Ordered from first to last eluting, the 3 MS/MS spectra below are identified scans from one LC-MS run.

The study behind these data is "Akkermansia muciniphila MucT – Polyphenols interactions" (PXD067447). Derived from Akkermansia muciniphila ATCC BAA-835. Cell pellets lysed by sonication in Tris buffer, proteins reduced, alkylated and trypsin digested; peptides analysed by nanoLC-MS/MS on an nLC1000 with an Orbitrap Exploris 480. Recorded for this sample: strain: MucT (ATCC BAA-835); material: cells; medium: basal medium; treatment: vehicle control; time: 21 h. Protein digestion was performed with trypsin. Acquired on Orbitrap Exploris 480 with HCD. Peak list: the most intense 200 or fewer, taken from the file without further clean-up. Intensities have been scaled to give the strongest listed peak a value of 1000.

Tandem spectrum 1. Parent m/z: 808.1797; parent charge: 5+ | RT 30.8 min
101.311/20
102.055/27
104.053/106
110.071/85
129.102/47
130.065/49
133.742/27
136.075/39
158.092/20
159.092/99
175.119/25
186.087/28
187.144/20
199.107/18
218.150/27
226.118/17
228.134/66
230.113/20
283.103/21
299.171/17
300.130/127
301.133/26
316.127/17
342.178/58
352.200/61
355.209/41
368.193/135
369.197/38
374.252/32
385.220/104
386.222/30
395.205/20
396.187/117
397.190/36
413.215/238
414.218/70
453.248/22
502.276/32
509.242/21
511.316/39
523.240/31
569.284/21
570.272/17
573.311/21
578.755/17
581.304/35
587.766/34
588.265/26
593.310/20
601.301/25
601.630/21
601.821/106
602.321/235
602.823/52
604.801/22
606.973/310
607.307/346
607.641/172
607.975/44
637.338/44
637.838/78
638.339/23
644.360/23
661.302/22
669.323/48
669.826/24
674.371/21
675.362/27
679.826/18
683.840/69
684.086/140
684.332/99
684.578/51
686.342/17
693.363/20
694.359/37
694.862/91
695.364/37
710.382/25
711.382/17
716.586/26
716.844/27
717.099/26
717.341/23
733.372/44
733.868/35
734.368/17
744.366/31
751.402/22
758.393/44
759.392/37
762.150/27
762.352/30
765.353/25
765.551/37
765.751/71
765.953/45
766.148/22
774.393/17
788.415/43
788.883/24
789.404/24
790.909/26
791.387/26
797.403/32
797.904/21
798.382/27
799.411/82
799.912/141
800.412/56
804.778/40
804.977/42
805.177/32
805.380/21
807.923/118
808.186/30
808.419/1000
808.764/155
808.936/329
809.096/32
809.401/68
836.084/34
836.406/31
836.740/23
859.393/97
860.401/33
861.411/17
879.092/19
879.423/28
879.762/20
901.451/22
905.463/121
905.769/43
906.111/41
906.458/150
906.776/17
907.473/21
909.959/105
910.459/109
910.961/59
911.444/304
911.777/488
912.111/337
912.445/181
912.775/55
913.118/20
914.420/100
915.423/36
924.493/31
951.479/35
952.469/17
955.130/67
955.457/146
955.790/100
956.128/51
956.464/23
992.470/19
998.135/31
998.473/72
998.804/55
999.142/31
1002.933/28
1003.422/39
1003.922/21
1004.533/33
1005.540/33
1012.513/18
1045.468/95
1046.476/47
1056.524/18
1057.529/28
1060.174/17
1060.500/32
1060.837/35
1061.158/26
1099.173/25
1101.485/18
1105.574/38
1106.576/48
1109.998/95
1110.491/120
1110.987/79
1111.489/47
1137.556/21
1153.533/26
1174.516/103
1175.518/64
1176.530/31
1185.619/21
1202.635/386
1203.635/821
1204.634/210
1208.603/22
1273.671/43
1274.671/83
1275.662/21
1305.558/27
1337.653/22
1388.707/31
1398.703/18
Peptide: TLHTQYDWEMPEWVRMDPQQKEAWYNYHKAR [high, 99%]
Modifications: none | Error: +1.2 ppm | Backbone bonds with an ion: 23 of 30
Ions assigned:
102.055 → immonium E
104.053 → immonium M
110.071 → immonium H
136.075 → immonium Y
158.092 → y1-NH3
159.092 → immonium W
175.119 → y1
187.144 → a2
352.200 → b3
374.252 → y3
385.220 → internal QQK
386.222 → internal QQK 13C
453.248 → b4
511.316 → y4
523.240 → b8 2+
569.284 → y8 2+
578.755 → b9-H2O 2+
581.304 → b5
587.766 → b9 2+
588.265 → b9 2+ 13C
604.801 → y9 2+
606.973 → y14 3+
607.307 → y14 3+ 13C
607.641 → y14 3+ 13C2
607.975 → y14 3+ 13C3
669.323 → y10 2+
669.826 → y10 2+ 13C
674.371 → y5
733.372 → y11 2+
733.868 → y11 2+ 13C
734.368 → y11 2+ 13C2
744.366 → b6
765.353 → y29 5+
765.551 → y29 5+ 13C
765.751 → y29 5+ 13C2
765.953 → y29 5+ 13C3
788.415 → y6
788.883 → y12-NH3 2+
797.403 → y12 2+
797.904 → y12 2+ 13C
804.778 → precursor-NH3 5+
804.977 → precursor-NH3 5+ 13C
805.177 → precursor-NH3 5+ 13C2
805.380 → precursor-NH3 5+ 13C3
836.084 → y19 3+
859.393 → b7
860.401 → b7 13C
861.411 → b7 13C2
879.092 → y20 3+
879.423 → y20 3+ 13C
879.762 → y20 3+ 13C2
901.451 → y14-NH3 2+
909.959 → y14 2+
910.459 → y14 2+ 13C
910.961 → y14 2+ 13C2
911.444 → y21 3+
911.777 → y21 3+ 13C
912.111 → y21 3+ 13C2
912.445 → y21 3+ 13C3
951.479 → y7
955.130 → y22 3+
955.457 → y22 3+ 13C
955.790 → y22 3+ 13C2
956.128 → y22 3+ 13C3
998.135 → y23 3+
998.473 → y23 3+ 13C
998.804 → y23 3+ 13C2
999.142 → y23 3+ 13C3
1045.468 → b8
1046.476 → b8 13C
1060.174 → y24 3+
1060.500 → y24 3+ 13C
1060.837 → y24 3+ 13C2
1101.485 → b17-NH3 2+
1109.998 → b17 2+
1110.491 → b17 2+ 13C
1110.987 → b17 2+ 13C2
1111.489 → b17 2+ 13C3
1137.556 → y8
1174.516 → b9
1175.518 → b9 13C
1176.530 → b9 13C2
1208.603 → y9
1305.558 → b10
1337.653 → y10
Further peaks fit a co-eluting peptide: GGINAPTVFNAAFHAK (2+, m/z 807.92): y2 218.150, b3 228.134, b4 342.178, y3 355.209, b5 413.215, y4 502.276, y5 573.311, b8 710.382, y7 758.393, y8 905.463, y9 1004.533, y10 1105.574, y11 1202.635, y12 1273.671

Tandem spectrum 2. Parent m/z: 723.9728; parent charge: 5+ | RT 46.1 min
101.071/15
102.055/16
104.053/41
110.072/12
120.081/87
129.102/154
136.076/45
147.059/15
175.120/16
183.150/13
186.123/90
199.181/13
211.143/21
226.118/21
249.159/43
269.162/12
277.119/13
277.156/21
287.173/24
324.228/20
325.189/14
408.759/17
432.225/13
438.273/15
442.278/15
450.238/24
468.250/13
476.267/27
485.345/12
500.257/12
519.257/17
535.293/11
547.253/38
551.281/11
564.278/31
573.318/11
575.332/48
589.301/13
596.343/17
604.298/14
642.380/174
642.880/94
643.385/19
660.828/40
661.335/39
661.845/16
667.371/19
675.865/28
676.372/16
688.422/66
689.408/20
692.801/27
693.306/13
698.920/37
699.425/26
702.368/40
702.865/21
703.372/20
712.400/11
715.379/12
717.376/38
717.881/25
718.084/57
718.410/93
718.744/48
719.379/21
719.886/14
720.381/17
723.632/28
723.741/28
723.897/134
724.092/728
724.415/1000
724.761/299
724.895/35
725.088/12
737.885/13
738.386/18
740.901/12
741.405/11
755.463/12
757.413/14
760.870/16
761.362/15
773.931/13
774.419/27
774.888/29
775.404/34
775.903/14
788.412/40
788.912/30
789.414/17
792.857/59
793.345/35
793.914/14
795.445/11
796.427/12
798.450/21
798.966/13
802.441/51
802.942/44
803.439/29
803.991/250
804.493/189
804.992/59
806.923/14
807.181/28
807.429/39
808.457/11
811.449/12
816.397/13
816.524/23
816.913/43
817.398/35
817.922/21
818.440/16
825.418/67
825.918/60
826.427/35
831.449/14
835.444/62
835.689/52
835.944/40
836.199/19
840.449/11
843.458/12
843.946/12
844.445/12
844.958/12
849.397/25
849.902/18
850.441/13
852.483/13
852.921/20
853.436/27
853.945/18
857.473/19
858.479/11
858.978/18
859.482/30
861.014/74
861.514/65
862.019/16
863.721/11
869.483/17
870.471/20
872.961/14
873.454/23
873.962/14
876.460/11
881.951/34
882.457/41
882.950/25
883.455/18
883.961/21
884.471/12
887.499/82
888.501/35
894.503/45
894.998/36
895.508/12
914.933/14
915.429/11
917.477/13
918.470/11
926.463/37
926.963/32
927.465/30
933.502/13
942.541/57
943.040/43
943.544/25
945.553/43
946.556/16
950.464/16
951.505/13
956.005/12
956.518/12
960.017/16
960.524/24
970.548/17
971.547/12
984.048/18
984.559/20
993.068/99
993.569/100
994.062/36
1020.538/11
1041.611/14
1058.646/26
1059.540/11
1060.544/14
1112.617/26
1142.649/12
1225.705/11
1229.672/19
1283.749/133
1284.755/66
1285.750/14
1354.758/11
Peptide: QRHDASKPLFGLPVGIAMLSLIEQDHM(ox)DGGPNR [fairly high, 90%]
Modifications: oxidation on M27 | Error: +5.3 ppm | Backbone bonds with an ion: 10 of 32
Ions assigned:
101.071 → a1
102.055 → immonium E
104.053 → immonium M
110.072 → immonium H
120.081 → immonium F
175.120 → y1
500.257 → y5
535.293 → b15 3+
675.865 → b12 2+
676.372 → b12 2+ 13C
692.801 → y12 2+
693.306 → y12 2+ 13C
715.379 → b13-H2O 2+
773.931 → b14 2+
792.857 → y14 2+
793.914 → b15-NH3 2+
802.441 → b15 2+
802.942 → b15 2+ 13C
803.439 → b15 2+ 13C2
817.398 → y15-CH4SO 2+
849.397 → y15 2+
849.902 → y15 2+ 13C
858.978 → b16 2+
859.482 → b16 2+ 13C
894.503 → b17 2+
894.998 → b17 2+ 13C
914.933 → y16 2+
915.429 → y16 2+ 13C
951.505 → b18-NH3 2+
960.017 → b18 2+
960.524 → b18 2+ 13C

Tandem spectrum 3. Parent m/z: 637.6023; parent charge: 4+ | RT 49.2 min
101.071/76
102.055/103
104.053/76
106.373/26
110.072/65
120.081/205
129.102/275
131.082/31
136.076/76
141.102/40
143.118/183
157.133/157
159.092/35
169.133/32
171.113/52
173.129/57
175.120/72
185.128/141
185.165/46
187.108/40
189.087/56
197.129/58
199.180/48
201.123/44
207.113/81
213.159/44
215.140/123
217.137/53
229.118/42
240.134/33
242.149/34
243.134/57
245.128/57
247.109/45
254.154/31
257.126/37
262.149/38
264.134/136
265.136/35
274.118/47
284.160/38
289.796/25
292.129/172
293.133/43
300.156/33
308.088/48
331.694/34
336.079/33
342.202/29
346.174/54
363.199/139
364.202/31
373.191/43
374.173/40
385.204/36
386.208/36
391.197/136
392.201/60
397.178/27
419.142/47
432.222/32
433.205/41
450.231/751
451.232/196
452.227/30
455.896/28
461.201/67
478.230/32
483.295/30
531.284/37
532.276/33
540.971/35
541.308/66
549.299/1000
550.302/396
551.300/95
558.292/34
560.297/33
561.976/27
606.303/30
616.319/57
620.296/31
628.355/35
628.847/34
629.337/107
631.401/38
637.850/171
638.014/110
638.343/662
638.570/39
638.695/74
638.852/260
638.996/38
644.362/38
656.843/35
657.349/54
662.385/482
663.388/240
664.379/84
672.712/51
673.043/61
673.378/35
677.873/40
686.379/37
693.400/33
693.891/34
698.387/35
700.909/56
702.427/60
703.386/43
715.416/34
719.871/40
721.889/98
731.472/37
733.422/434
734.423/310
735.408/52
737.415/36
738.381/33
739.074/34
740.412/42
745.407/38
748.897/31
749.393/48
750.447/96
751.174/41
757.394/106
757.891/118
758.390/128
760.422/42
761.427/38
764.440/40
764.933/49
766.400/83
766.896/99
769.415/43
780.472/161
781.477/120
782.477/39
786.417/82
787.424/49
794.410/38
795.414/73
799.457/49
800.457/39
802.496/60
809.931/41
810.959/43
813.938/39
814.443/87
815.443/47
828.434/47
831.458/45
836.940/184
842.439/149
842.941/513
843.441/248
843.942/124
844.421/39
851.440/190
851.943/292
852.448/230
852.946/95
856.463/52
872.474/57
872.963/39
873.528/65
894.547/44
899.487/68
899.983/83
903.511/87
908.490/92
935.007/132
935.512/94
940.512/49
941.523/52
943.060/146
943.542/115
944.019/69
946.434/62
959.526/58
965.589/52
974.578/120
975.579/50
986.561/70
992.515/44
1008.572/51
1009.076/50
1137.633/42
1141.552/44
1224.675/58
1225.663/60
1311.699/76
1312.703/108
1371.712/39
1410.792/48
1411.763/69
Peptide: QYVSSEDIPRVLSGLGIAIVSTSR [fairly high, 90%]
Modifications: none | Error: +3.8 ppm | Backbone bonds with an ion: 12 of 23
Ions assigned:
101.071 → a1
102.055 → immonium E
136.076 → immonium Y
143.118 → internal GL-CO
157.133 → internal IA-CO
171.113 → internal GL
173.129 → internal LS-CO
175.120 → y1
185.128 → internal IA
185.165 → internal VL-CO
187.108 → internal VS
189.087 → internal ST
201.123 → internal LS
213.159 → internal VL
229.118 → internal DI
242.149 → internal GIA
245.128 → y2-NH3
262.149 → y2
264.134 → a2
265.136 → a2 13C
274.118 → b2-H2O
292.129 → b2
293.133 → b2 13C
331.694 → y6 2+
346.174 → y3-NH3
363.199 → y3
364.202 → y3 13C
373.191 → b3-H2O
374.173 → b3-NH3
391.197 → b3
392.201 → b3 13C
419.142 → internal SSED
432.222 → y4-H2O
433.205 → y4-NH3
450.231 → y4
451.232 → y4 13C
461.201 → b4-NH3
478.230 → b4
531.284 → y5-H2O
532.276 → y5-NH3
549.299 → y5
550.302 → y5 13C
662.385 → y6
663.388 → y6 13C
715.416 → y7-H2O
733.422 → y7
734.423 → y7 13C
757.394 → b14-H2O 2+
757.891 → b14-H2O 2+ 13C
758.390 → b14-H2O 2+ 13C2
766.400 → b14 2+
766.896 → b14 2+ 13C
813.938 → b15-H2O 2+
842.439 → b16-H2O 2+
842.941 → b16-NH3 2+
843.441 → b16-NH3 2+ 13C
843.942 → b16-NH3 2+ 13C2
851.440 → b16 2+
851.943 → b16 2+ 13C
852.448 → b16 2+ 13C2
852.946 → b16 2+ 13C3
899.487 → b17-NH3 2+
899.983 → b17-NH3 2+ 13C